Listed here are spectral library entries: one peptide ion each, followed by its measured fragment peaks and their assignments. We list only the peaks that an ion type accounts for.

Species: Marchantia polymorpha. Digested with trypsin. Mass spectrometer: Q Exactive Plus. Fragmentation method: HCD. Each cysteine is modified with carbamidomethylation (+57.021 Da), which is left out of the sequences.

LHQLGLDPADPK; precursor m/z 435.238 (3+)
110.071 13 immonium H
129.102 25 y1-18
130.086 6 y1-17
143.117 9 int LG-28
147.112 15 y1
169.097 5 int PA
171.112 7 int LG
226.154 14 y2-18
229.117 5 int LD
244.165 100 y2
251.149 23 b2
266.124 7 int HQ
284.123 45 int DPA
379.207 23 b3
399.149 7 int DPAD
492.291 5 b4
527.281 43 y5
549.313 29 b5
642.310 6 y6
662.399 8 b6
777.423 5 b7
Assignment confidence: near certain, 99%